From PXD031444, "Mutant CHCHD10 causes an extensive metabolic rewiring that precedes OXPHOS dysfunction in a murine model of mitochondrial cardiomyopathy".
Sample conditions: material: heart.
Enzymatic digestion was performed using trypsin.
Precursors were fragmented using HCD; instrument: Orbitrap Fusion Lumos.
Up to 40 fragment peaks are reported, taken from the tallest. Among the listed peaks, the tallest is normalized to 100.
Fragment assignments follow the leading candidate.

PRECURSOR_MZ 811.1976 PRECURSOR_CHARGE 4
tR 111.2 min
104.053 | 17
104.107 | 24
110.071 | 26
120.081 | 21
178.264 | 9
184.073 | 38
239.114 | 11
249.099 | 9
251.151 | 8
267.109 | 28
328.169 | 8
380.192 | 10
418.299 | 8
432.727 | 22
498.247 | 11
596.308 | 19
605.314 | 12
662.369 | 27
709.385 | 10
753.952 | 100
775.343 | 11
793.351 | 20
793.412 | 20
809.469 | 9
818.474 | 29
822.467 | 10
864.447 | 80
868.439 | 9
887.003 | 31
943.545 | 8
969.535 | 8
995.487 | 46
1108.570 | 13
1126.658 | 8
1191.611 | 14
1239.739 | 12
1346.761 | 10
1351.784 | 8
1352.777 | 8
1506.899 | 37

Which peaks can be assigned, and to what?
{"y6": 1126.66, "y7 +L": 1239.74, "y10 +PAV": 1506.90, "y10++": 753.95, "y11++ +E": 818.47, "y12++ +H": 887.00, "y13++ +L": 943.55, "b1 +[TMTpro]-I": 418.30, "b3 +ED": 662.37, "b4 +M": 793.41, "b5 +A": 864.45, "b6 +M": 995.49, "b7 +L": 1108.57, "b12++": 868.44, "y11-H2O++": 809.47, "b8-H2O": 1191.61, "int. HE-CO": 239.11, "int. HE-H2O": 249.10, "int. LH": 251.15, "int. HE": 267.11, "int. LHE": 380.19, "imm M": 104.05, "imm H": 110.07, "imm F": 120.08}

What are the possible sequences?
[TMTpro]-IEDMAMLTFLHEPAVLYNLK[TMTpro]ER (confidence 0.99)

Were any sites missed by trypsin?
It contains 1, located after K20.

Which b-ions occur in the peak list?
b1, b3, b4, b5, b6, b7 and b12.

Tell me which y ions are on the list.
y6, y7, y10, y11, y12 and y13.